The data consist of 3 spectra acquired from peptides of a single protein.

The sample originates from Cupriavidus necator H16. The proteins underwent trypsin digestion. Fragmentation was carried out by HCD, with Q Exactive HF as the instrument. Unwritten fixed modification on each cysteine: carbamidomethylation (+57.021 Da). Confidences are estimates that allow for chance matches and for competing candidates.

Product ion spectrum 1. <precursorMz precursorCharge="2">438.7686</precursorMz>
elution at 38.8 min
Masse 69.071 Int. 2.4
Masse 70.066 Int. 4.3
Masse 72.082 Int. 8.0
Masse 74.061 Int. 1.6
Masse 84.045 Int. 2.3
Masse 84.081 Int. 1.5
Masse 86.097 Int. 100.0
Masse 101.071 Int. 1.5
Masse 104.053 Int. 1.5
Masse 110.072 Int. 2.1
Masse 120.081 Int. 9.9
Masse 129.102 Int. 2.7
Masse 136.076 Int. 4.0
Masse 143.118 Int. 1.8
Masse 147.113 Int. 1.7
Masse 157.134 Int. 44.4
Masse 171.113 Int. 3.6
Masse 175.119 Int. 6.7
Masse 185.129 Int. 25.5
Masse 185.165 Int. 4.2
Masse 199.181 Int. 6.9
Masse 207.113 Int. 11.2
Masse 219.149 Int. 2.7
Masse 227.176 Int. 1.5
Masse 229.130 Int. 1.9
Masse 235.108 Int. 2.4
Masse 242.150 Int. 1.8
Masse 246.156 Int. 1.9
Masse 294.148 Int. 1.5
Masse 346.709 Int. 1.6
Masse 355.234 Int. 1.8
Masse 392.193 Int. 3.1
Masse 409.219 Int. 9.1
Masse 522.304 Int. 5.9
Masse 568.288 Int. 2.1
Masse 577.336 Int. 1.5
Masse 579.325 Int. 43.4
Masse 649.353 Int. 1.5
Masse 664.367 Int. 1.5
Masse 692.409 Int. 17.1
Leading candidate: ALIGIYAR
Conf.: confident
Other contenders: none close
Annotation:
  86.097 imm(L/I)
  136.076 imm(Y)
  143.118 internal IG-CO
  157.134 a2
  171.113 internal IG
  175.119 y1
  185.129 b2
  199.181 internal LI-CO
  207.113 internal YA-CO
  227.176 internal LI
  229.130 y2-NH3
  235.108 internal YA
  246.156 y2
  346.709 y6++
  355.234 b4
  392.193 y3-NH3
  409.219 y3
  522.304 y4
  579.325 y5
  692.409 y6

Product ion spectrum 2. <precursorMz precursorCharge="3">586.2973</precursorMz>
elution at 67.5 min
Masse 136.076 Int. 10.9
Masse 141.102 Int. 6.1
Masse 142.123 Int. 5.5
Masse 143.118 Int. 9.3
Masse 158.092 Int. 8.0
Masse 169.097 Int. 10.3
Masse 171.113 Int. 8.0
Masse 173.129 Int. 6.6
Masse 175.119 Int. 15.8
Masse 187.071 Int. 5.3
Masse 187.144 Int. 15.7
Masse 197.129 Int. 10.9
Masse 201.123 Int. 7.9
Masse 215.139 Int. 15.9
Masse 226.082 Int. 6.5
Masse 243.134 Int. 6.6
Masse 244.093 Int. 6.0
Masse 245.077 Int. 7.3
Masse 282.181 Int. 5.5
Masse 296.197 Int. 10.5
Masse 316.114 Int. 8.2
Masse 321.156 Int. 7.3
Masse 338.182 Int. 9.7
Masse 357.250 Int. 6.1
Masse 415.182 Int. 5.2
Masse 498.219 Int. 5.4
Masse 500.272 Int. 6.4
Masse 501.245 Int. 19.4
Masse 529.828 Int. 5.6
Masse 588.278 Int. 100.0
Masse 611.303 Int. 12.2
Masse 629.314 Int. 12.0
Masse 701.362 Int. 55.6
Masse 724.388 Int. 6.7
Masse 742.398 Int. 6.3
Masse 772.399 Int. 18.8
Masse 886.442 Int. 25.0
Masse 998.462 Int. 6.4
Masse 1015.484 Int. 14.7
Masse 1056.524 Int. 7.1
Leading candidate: LTVADEIENALSYYR
Conf.: confident
Other contenders: none close
Annotation:
  136.076 imm(Y)
  143.118 internal VA-CO
  158.092 y1-NH3
  171.113 internal VA
  173.129 internal TV-CO
  175.119 y1
  187.071 internal AD
  187.144 a2
  197.129 b2-H2O
  201.123 internal TV
  215.139 b2
  226.082 internal EN-H2O
  243.134 internal EI
  244.093 internal EN
  245.077 internal DE
  296.197 b3-H2O
  316.114 internal ADE
  321.156 y2-NH3
  338.182 y2
  415.182 internal VADE
  500.272 b5
  501.245 y3
  588.278 y4
  611.303 b6-H2O
  629.314 b6
  701.362 y5
  724.388 b7-H2O
  742.398 b7
  772.399 y6
  886.442 y7
  998.462 y8-NH3
  1015.484 y8
  1056.524 b10

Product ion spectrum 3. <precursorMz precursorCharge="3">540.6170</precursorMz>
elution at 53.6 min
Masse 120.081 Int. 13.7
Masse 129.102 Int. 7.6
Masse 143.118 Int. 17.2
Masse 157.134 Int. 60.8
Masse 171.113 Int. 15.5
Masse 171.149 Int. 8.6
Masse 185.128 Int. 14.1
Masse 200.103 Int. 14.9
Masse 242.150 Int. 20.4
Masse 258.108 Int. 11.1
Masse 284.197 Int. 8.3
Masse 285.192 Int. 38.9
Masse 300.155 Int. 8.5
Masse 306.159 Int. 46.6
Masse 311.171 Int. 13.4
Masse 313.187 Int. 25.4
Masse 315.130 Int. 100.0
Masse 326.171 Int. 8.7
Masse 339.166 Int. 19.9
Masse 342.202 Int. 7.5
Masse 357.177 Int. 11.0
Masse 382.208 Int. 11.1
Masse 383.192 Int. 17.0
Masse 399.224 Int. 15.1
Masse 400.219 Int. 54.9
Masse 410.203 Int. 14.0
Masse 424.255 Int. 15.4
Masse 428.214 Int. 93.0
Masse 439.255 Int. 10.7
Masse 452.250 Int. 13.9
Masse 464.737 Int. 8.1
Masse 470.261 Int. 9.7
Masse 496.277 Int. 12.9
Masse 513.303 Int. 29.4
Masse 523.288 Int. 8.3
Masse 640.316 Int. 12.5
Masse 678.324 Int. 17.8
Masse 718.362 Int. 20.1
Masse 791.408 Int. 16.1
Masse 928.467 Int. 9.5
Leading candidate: AIGVFGFHLASVDMR
Conf.: confident
Other contenders: none close
Annotation:
  120.081 imm(F)
  157.134 a2
  185.128 b2
  242.150 b3
  306.159 y2
  464.737 y8++
  640.316 y11++
  678.324 y6
  718.362 y13++
  791.408 y7
  928.467 y8

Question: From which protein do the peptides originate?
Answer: Phosphoenolpyruvate carboxylase (ppc, Q0K7M4).

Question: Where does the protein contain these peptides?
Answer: LTVADEIENALSYYR (272-286), ALIGIYAR (411-418), AIGVFGFHLASVDMR (478-492).

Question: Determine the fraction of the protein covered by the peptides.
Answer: 38 of 1012 amino acid residues (4%).